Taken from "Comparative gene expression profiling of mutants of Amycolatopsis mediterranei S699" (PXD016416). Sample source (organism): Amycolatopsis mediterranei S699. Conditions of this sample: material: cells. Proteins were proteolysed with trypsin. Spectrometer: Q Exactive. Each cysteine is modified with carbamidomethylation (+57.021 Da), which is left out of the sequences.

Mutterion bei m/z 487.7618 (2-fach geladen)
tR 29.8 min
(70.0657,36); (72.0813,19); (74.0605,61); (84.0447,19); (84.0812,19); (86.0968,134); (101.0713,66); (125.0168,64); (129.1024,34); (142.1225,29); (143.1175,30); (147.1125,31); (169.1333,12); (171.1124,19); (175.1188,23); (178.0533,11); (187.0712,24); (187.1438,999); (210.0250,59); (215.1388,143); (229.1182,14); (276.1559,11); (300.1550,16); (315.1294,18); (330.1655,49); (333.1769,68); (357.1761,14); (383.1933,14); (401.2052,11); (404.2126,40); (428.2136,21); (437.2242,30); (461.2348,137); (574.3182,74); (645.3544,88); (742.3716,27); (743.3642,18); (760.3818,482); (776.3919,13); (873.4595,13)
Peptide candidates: {"TIDALGAGEK": "firm, 99%"}
Modified residues: none
Backbone bonds with an ion: 9 of 9
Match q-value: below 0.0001
From protein: Fructose-bisphosphate aldolase (RAM_46720, A0A9R0P7S0)
Neutral mass: 973.509 Da
Stretches of unproven order: none
Marked peaks: 74.0605: a1, 84.0447: imm E-H2O, 84.0812: imm K-NH3, 86.0968: imm L/I, 129.1024: y1-H2O, 143.1175: internal-LG-CO, 147.1125: y1, 171.1124: internal-LG, 187.0712: internal-DA, 187.1438: a2, 215.1388: b2, 229.1182: internal-ID, 276.1559: y2, 300.1550: internal-IDA, 315.1294: internal-GAGE, 330.1655: b3, 333.1769: y3, 357.1761: internal-DALG, 383.1933: b4-H2O, 401.2052: b4, 404.2126: y4, 461.2348: y5, 574.3182: y6, 645.3544: y7, 742.3716: y8-H2O, 760.3818: y8, 873.4595: y9